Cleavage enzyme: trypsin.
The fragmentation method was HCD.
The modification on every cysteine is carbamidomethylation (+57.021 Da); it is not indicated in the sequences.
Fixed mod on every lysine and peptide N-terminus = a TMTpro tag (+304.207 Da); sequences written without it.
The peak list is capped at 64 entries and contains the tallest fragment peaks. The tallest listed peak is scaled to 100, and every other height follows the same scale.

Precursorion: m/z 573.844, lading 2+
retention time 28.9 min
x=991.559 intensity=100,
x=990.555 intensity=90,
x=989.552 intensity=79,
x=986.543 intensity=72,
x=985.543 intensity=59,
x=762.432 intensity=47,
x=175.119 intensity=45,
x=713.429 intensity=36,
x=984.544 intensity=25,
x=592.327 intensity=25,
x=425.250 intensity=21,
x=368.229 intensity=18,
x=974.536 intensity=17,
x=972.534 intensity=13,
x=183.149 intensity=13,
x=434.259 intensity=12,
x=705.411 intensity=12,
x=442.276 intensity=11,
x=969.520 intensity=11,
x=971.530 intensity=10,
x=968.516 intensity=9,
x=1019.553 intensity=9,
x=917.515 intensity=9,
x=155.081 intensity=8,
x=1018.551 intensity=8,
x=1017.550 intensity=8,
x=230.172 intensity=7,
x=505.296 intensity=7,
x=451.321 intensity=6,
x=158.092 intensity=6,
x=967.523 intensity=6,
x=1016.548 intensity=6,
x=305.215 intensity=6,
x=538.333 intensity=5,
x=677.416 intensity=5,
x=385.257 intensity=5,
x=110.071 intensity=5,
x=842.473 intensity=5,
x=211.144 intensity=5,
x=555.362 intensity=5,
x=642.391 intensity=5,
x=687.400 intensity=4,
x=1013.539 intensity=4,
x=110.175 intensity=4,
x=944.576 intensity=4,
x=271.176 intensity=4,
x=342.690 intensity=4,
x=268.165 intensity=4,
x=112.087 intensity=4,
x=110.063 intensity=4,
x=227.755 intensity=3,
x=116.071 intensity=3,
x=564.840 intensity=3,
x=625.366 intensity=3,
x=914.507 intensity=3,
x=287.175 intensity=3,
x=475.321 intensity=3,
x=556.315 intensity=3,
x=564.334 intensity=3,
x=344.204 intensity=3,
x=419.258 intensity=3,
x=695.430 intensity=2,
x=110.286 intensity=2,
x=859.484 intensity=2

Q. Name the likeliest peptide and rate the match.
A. EASLGPIR (0.99)

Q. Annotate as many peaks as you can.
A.
mz,ion
112.09,imm. R-NH3
158.09,y1-NH3
175.12,y1
268.17,int. LGP
271.18,y2-NH3
305.22,whole tag
368.23,y3-NH3
385.26,y3
425.25,y4-NH3
434.26,b1
442.28,y4
505.30,b2
538.33,y5-NH3
555.36,y5
564.33,a3
564.84,prec-H2O(2+)
592.33,b3
625.37,y6-NH3
642.39,y6
677.42,a4
687.40,b4-H2O
705.41,b4
713.43,y7
762.43,b5
859.48,b6

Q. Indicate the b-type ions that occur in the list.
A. b1, b2, b3, b4, b5 and b6.